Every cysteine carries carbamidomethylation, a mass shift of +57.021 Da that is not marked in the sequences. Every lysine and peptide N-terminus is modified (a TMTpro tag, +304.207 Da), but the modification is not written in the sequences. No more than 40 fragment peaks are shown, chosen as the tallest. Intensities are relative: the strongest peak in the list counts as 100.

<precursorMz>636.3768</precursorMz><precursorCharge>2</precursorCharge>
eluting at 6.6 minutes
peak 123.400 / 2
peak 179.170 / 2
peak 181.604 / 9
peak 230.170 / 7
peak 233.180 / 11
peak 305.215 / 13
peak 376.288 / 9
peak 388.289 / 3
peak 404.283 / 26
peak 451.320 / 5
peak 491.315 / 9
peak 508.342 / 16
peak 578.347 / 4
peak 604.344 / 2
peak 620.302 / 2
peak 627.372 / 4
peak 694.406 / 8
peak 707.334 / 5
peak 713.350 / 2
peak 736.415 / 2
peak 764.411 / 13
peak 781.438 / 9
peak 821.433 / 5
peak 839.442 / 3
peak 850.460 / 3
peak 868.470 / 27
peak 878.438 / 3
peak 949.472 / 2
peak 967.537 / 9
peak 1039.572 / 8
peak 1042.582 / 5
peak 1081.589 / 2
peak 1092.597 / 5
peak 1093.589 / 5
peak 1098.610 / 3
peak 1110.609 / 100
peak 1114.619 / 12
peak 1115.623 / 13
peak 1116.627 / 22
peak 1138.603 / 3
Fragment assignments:
868.470  y6+
404.283  b1+
508.342  y2+
764.411  b5+
305.215  intact tag
376.288  a1+
781.438  y5+
491.315  b2+
694.406  y4+
451.320  y1+
821.433  b6+
578.347  b3+
627.372  p-H2O++
850.460  y6-H2O+
736.415  a5+
Peptide candidates:
* VSSGEGK (confidence 98%)
Mods: only the fixed ones
Explained intensity: 39%
Bond coverage: 5 of 6
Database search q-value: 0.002
Measured neutral mass: 1270.739 Da

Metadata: Material from Mus musculus was analysed. Sample details: multiplex: pooled TMTpro-16plex channels of mixed experimental conditions. The enzyme used for digestion was trypsin. Tandem mass spectra were obtained on Orbitrap Eclipse by means of HCD fragmentation.